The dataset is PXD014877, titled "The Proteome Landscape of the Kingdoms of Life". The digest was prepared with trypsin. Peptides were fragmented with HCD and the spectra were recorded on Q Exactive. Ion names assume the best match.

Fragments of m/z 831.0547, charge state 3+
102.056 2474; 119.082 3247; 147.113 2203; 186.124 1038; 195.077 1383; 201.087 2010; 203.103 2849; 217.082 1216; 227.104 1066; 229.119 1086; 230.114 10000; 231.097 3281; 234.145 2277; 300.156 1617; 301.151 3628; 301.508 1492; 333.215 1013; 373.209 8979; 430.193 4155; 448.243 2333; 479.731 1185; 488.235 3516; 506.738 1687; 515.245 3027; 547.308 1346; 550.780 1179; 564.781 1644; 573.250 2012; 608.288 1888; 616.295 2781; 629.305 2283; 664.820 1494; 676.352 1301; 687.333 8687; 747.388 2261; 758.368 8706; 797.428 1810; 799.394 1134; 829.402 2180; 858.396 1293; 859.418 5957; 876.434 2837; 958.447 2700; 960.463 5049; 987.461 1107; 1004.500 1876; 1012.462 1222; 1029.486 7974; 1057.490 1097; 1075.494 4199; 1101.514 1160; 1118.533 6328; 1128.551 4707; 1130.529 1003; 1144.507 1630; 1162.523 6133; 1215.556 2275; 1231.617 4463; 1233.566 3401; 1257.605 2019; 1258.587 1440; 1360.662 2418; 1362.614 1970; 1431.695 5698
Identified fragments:
y_1	147.113
y_3	373.209
y_4	488.235
y_5	616.295
y_6	687.333
y_7	758.368
y_8	859.418
y_9	960.463
y_10	1075.494
y_11	1162.523
y_12	1233.566
y_13	1362.614
b_2	231.097
b_5	573.250
b_11	1258.587
y_10-H2O	1057.490
y_11-H2O	1144.507
y_12-H2O	1215.556
y_12-H2O^2+	608.288
b_9-H2O	1012.462
b_9-H2O^2+	506.738
b_16-H2O^2+	858.396
a_2	203.103
AE internal	201.087
DT internal	217.082
PE internal	227.104
VE internal	229.119
EAV internal	300.156
Imm-E	102.056
Match: TEDNLK[+58.0055]AEAVEASDTTAAQDPEK (confidence 0.35); something else (confidence 0.65)